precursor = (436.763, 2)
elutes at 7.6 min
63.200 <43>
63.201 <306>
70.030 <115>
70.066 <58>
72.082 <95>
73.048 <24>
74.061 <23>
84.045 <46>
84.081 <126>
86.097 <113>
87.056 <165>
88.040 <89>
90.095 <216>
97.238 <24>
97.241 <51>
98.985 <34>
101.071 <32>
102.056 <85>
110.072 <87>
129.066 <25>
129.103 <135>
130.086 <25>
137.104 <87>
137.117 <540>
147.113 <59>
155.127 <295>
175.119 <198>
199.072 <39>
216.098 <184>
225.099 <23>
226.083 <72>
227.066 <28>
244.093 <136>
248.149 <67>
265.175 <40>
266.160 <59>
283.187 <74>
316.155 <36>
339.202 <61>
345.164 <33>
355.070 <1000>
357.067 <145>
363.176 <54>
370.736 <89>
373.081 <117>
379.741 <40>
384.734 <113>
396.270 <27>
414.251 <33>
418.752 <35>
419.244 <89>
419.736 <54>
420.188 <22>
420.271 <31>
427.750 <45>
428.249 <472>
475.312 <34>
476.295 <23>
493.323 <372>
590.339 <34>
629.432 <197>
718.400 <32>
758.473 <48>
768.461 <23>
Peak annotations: 155.127 [y1+]; 283.187 [y2+]; 396.270 [y3+]; 493.323 [y4+]; 629.432 [y5+]; 758.473 [y6+]; 379.741 [y6++]; 244.093 [b2+]; 590.339 [b5+]; 718.400 [b6+]; 137.117 [y1-H2O+]; 265.175 [y2-H2O+]; 266.160 [y2-NH3+]; 475.312 [y4-H2O+]; 476.295 [y4-NH3+]; 370.736 [y6-H2O++]; 226.083 [b2-H2O+]; 227.066 [b2-NH3+]; 363.176 [b3-NH3+]; 87.056 [a1+]; 216.098 [a2+]; 428.249 [precursor-NH3++]; 339.202 [internal-PLQ]; 70.066 [imm P]; 84.045 [imm E-H2O]; 86.097 [imm L/I]; 101.071 [imm Q]; 102.056 [imm E]
Top hit: NEK[Label:13C(6)15N(2)]PLQK[Label:13C(6)15N(2)] - confident, 99%
Share of listed intensity explained: 48%
Cleavages seen: 6 of 6
Residues the ladder does not order: none

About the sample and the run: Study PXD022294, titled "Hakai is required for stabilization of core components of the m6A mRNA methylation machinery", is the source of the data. The origin of the sample is Drosophila melanogaster. Digestion of the proteins employed trypsin. MS2 spectra: HCD, acquired on Q Exactive Plus.